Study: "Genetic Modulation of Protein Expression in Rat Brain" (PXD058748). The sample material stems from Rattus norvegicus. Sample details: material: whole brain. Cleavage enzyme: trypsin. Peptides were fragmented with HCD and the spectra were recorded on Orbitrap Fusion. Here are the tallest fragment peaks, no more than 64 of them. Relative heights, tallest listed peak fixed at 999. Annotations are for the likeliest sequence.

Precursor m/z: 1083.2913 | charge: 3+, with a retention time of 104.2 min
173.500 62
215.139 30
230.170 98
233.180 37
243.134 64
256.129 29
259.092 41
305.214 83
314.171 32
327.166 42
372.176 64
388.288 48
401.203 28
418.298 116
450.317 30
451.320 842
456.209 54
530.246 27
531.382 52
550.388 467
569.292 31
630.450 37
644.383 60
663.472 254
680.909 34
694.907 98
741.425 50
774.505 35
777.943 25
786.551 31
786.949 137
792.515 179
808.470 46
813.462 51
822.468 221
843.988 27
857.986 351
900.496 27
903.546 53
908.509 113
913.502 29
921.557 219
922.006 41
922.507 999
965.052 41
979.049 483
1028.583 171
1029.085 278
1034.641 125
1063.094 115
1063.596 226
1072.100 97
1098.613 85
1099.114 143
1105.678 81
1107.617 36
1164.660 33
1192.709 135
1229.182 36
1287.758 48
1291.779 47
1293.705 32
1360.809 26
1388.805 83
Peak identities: 451.32 y1, 550.39 y2, 663.47 y3, 792.52 y4, 921.56 y5, 1034.64 y6, 1105.68 y7, 1192.71 y8, 1291.78 y9, 418.30 b1, 531.38 b2, 630.45 b3, 786.55 b4, 1287.76 b9, 644.38 b9++, 1388.81 b10, 694.91 b10++, 786.95 b12++, 822.47 b13++, 857.99 b14++, 922.51 b15++, 979.05 b16++, 1028.58 b17++, 1072.10 b18++, 1107.62 b19++, 774.51 y4-H2O, 903.55 y5-H2O, 777.94 b12-H2O++, 813.46 b13-H2O++, 913.50 b15-H2O++, 1063.09 b18-H2O++, 1063.60 b18-NH3++, 1098.61 b19-H2O++, 1099.11 b19-NH3++, 1360.81 a10, 215.14 internal EL-CO, 243.13 internal EL, 256.13 internal PSA, 259.09 internal EE, 314.17 internal AEL, 327.17 internal PSAA, 372.18 internal IEE, 401.20 internal SAIE, 456.21 internal PSAAE, 569.29 internal PSAAEL, 305.21 whole tag, 1029.09 b17++ 13C
Candidate: [+304.2071]-LLVRPTSSETPSAAELVSAIEELVK[+304.2071], probability 0.99
Chemical formula: C132[13C]14H249N31[15N]4O46 | Calculated mass: 3246.8572 Da | Precursor mass error: -1.6 ppm | Explained intensity: 90% | Cleavages seen: 19 of 24 | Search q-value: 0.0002